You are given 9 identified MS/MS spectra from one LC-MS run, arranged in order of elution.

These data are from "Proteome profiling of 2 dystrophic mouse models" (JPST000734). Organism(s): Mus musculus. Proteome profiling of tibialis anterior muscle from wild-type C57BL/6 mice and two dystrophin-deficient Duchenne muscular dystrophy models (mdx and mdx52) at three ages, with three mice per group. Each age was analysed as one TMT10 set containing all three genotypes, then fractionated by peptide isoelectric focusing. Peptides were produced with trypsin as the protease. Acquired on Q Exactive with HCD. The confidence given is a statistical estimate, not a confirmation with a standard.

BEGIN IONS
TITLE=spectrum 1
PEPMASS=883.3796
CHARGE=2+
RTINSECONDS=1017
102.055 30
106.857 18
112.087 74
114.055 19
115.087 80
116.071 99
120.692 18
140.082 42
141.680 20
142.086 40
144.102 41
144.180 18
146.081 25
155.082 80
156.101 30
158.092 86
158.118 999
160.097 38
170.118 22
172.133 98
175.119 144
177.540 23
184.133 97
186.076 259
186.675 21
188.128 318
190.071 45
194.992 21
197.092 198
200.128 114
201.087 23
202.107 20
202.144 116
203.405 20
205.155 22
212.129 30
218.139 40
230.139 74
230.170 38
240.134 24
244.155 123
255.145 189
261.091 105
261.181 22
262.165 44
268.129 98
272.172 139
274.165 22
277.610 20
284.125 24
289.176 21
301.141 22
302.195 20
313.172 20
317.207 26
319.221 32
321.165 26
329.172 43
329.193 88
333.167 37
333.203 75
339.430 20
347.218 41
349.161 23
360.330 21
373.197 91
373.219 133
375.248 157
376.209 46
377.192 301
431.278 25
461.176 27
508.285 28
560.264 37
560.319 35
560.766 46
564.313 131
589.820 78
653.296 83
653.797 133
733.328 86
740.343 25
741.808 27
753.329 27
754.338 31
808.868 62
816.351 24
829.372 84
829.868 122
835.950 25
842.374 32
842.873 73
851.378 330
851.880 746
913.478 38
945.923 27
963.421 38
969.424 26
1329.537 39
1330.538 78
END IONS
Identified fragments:
175.119  y1
272.172  y2
373.219  y3
733.328  y6
963.421  y8
560.264  y9(2+)
653.296  y11(2+)
753.329  y13(2+)
114.055  b1
261.091  b2
461.176  b4
158.092  y1-NH3
255.145  y2-NH3
197.092  b2-CH4SO
268.129  b3-CH4SO
969.424  b9-CH4SO
1329.537  b12-CH4SO
851.378  p-CH4SO(2+)
102.055  imm(E)
112.087  imm(R-NH3)
560.766  y9(2+) isotope
ID: [Acetyl]-AM[Oxidation]AEGERTEC[Carbamidomethyl]AETPR
ID confidence: fairly high
Calculated mass: 1764.7407 Da
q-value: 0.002

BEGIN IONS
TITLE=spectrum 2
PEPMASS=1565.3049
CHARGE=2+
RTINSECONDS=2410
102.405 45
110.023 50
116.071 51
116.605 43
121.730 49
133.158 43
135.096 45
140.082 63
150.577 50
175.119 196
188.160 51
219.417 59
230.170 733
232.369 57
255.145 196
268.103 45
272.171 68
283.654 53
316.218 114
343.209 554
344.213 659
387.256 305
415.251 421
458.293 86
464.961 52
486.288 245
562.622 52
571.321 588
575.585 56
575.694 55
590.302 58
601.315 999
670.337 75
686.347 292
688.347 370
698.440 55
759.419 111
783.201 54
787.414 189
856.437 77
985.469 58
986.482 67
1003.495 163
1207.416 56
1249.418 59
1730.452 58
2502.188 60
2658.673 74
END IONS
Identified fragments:
175.119  y1
272.171  y2
343.209  y3
571.321  y5
686.347  y6
344.213  b1
415.251  b2
486.288  b3
601.315  b4
688.347  b5
787.414  b6
1003.495  b8
255.145  y2-NH3
670.337  b5-H2O
856.437  b7-H2O
316.218  a1
387.256  a2
458.293  a3
759.419  a6
230.170  tag ion
ID: [TMT6plex]-NAADSVSEPSESTGPITVK[TMT6plex]DDVEAPR
ID confidence: fairly high
Calculated mass: 3128.5879 Da
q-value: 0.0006

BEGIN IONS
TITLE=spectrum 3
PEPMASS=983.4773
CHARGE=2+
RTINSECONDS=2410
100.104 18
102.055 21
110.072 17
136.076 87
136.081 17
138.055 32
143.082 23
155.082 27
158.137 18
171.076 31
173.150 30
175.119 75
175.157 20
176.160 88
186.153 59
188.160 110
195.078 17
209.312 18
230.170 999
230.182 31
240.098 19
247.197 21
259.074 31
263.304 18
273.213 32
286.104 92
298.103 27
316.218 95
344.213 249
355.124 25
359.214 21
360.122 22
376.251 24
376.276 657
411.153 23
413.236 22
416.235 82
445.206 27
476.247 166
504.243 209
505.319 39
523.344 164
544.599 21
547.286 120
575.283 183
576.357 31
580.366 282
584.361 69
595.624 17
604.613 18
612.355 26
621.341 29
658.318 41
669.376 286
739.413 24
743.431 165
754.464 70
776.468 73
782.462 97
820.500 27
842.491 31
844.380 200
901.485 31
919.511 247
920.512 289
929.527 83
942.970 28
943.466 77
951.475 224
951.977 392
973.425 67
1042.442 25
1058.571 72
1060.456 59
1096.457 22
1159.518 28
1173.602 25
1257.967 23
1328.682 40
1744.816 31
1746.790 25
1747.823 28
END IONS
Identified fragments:
376.276  y1
523.344  y2
580.366  y3
743.431  y4
842.491  y5
929.527  y6
1058.571  y7
1173.602  y8
344.213  b1
504.243  b2
575.283  b3
658.318  b4-CH4SO
844.380  b6-CH4SO
973.425  b7-CH4SO
1060.456  b8-CH4SO
1159.518  b9-CH4SO
316.218  a1
476.247  a2
547.286  a3
951.475  p-CH4SO(2+)
102.055  imm(E)
136.076  imm(Y)
230.170  tag ion
951.977  p-CH4SO(2+) isotope
ID: [TMT6plex]-NC[Carbamidomethyl]AM[Oxidation]ADESVYGFK[TMT6plex]
ID confidence: high
Calculated mass: 1964.9378 Da
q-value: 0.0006

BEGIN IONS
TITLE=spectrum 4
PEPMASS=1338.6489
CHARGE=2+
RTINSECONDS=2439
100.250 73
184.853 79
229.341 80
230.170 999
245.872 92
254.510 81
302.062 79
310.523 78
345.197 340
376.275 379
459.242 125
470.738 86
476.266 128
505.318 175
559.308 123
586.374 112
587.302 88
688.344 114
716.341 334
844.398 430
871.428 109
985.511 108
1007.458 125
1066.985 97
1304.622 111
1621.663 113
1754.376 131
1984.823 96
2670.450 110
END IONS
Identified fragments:
376.275  y1
505.318  y2
345.197  b1
459.242  b2
587.302  b3
716.341  b4
844.398  b5
1007.458  b6
1304.622  b9-H2O
559.308  a3
688.344  a4
230.170  tag ion
ID: [TMT6plex]-DNQEQYTTIQIANM[Oxidation]M[Oxidation]EEK[TMT6plex]
ID confidence: fairly high
Calculated mass: 2675.2824 Da
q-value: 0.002

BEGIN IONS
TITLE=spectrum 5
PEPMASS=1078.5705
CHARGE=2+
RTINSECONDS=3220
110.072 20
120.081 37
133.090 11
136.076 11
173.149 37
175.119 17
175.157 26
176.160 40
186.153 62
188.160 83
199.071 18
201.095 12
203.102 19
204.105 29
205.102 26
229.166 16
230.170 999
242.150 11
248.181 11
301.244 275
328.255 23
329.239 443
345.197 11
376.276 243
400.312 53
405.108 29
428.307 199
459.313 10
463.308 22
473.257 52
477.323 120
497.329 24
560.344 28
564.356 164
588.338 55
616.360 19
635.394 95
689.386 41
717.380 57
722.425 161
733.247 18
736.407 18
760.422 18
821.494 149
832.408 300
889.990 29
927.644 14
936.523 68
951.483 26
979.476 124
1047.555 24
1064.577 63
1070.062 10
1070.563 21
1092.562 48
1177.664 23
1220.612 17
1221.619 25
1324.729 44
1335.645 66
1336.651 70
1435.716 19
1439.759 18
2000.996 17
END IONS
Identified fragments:
376.276  y1
477.323  y2
564.356  y3
635.394  y4
722.425  y5
821.494  y6
936.523  y7
1064.577  y8
1177.664  y9
1324.729  y10
1439.759  y11
329.239  b1
428.307  b2
588.338  b3
717.380  b4
832.408  b5
979.476  b6
1092.562  b7
1220.612  b8
1335.645  b9
459.313  y2-H2O
1047.555  y8-NH3
301.244  a1
400.312  a2
560.344  a3
689.386  a4
951.483  a6
1070.062  p-NH3(2+)
242.150  internal LQ
405.108  internal C[Carbamidomethyl]ED
120.081  imm(F)
230.170  tag ion
1070.563  p-NH3(2+) isotope
1221.619  b8 isotope
1336.651  b9 isotope
ID: [TMT6plex]-VVC[Carbamidomethyl]EDFLQDVSASTK[TMT6plex]
ID confidence: high
Calculated mass: 2155.1237 Da
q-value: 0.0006

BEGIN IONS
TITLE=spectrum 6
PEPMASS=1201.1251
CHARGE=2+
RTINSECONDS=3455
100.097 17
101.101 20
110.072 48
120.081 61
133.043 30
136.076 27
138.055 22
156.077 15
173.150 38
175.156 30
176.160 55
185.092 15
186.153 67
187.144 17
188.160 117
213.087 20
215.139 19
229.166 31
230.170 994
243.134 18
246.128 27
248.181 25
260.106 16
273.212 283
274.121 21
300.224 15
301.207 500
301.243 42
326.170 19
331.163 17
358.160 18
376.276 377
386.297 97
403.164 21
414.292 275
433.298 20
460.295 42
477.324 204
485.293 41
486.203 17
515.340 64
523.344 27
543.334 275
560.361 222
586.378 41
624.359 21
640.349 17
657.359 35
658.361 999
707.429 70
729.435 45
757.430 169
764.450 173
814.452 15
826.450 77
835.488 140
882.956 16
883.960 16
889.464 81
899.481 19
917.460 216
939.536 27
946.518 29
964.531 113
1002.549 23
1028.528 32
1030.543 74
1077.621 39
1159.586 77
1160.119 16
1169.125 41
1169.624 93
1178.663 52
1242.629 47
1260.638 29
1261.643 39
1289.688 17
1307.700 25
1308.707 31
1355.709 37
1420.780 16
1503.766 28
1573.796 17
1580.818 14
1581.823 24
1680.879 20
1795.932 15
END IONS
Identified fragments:
376.276  y1
477.324  y2
624.359  y3
899.481  y6
1028.528  y7
301.207  b1
414.292  b2
543.334  b3
658.361  b4
757.430  b5
917.460  b6
1030.543  b7
1159.586  b8
1260.638  b9
1573.796  b12
460.295  y2-NH3
560.361  y3-CH4SO
707.429  y4-CH4SO
764.450  y5-CH4SO
835.488  y6-CH4SO
964.531  y7-CH4SO
1077.621  y8-CH4SO
1178.663  y9-CH4SO
1307.700  y10-CH4SO
1420.780  y11-CH4SO
1580.818  y12-CH4SO
640.349  b4-H2O
1242.629  b9-H2O
1355.709  b10-H2O
273.212  a1
386.297  a2
515.340  a3
729.435  a5
889.464  a6
1002.549  a7
1169.125  p-CH4SO(2+)
187.144  internal TI-CO
215.139  internal TI
243.134  internal LE
246.128  internal C[Carbamidomethyl]I-CO
260.106  internal VC[Carbamidomethyl]
274.121  internal C[Carbamidomethyl]I
358.160  internal LED
403.164  internal C[Carbamidomethyl]IE
120.081  imm(F)
133.043  imm(C(cam))
230.170  tag ion
1169.624  p-CH4SO(2+) isotope
1261.643  b9 isotope
1308.707  y10-CH4SO isotope
1581.823  y12-CH4SO isotope
ID: [TMT6plex]-ALEDVC[Carbamidomethyl]IETIEAGFM[Oxidation]TK[TMT6plex]
ID confidence: high
Calculated mass: 2400.2322 Da
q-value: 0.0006

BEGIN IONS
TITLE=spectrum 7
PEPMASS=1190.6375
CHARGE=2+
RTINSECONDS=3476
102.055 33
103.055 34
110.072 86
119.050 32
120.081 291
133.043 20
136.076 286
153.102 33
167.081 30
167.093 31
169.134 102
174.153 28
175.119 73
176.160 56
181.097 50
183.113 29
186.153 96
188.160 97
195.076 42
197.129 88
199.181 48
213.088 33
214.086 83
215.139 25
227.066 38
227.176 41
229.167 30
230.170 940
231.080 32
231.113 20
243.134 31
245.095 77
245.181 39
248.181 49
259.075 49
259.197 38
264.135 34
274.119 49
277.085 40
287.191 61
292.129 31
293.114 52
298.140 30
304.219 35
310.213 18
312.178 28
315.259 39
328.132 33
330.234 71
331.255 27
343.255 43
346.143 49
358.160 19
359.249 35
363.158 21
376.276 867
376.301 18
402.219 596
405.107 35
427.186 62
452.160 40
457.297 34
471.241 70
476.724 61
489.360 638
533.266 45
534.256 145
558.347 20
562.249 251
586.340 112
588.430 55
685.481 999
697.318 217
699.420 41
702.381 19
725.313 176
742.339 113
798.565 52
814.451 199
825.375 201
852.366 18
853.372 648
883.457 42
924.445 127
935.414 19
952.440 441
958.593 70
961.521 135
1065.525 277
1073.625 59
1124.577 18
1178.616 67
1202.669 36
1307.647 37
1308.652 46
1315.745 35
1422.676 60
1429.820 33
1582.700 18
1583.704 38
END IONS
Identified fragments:
376.276  y1
489.360  y2
588.430  y3
685.481  y4
798.565  y5
958.593  y6
1073.625  y7
1202.669  y8
1315.745  y9
287.191  b1
402.219  b2
562.249  b3
725.313  b4
853.372  b5
952.440  b6
1065.525  b7
1178.616  b8
1307.647  b9
1422.676  b10
1582.700  b11
359.249  y1-NH3
935.414  b6-NH3
259.197  a1
534.256  a3
697.318  a4
825.375  a5
924.445  a6
169.134  internal PV-CO
197.129  internal PV
199.181  internal LI-CO
215.139  internal IE-CO
227.176  internal LI
243.134  internal IE
264.135  internal YQ-CO
292.129  internal YQ
310.213  internal IPV
358.160  internal IED
405.107  internal EDC[Carbamidomethyl]
452.160  internal C[Carbamidomethyl]YQ
102.055  imm(E)
133.043  imm(C(cam))
136.076  imm(Y)
230.170  tag ion
1308.652  b9 isotope
ID: [TMT6plex]-GDC[Carbamidomethyl]YQVLIEDC[Carbamidomethyl]IPVLK[TMT6plex]
ID confidence: high
Calculated mass: 2379.2584 Da
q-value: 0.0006

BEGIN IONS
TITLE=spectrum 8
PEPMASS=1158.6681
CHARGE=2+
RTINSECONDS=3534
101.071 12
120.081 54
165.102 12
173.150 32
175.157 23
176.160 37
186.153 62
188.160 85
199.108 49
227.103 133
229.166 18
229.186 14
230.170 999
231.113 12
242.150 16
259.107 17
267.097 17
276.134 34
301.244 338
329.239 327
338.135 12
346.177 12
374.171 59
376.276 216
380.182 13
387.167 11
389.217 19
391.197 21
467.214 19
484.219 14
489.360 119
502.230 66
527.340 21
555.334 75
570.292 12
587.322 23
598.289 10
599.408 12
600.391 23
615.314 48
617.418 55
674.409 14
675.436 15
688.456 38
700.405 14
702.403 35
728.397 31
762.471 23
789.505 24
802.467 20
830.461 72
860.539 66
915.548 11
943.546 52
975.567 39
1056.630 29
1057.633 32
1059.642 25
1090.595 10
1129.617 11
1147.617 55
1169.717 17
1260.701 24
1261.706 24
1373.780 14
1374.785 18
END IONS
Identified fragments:
376.276  y1
489.360  y2
617.418  y3
688.456  y4
789.505  y5
860.539  y6
975.567  y7
1090.595  y8
1147.617  y9
1260.701  y10
1373.780  y11
329.239  b1
555.334  b3
702.403  b4
830.461  b5
943.546  b6
1056.630  b7
1169.717  b8
599.408  y3-H2O
600.391  y3-NH3
301.244  a1
527.340  a3
674.409  a4
802.467  a5
915.548  a6
199.108  internal PE-CO
227.103  internal PE
242.150  internal QL
276.134  internal FQ
374.171  internal PEF
389.217  internal FQL
502.230  internal PEFQ
615.314  internal PEFQL
728.397  internal PEFQLL
101.071  imm(Q)
120.081  imm(F)
230.170  tag ion
1057.633  b7 isotope
1261.706  y10 isotope
1374.785  y11 isotope
ID: [TMT6plex]-VPEFQLLIGDDATAQLK[TMT6plex]
ID confidence: high
Calculated mass: 2315.3142 Da
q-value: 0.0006

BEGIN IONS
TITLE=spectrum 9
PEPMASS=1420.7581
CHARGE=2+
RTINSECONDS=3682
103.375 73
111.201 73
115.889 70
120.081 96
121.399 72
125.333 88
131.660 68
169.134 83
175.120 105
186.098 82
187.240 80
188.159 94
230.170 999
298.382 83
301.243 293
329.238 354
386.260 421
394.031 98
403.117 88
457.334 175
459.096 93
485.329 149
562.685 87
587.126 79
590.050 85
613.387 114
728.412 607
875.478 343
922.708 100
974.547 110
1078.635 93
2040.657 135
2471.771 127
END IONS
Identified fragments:
175.120  y1
329.238  b1
386.260  b2
485.329  b3
613.387  b4
728.412  b5
875.478  b6
974.547  b7
301.243  a1
457.334  a3
120.081  imm(F)
230.170  tag ion
ID: [TMT6plex]-VGVQDFVLLENFTSEAAFIENLR
ID confidence: fairly high
Calculated mass: 2839.4959 Da
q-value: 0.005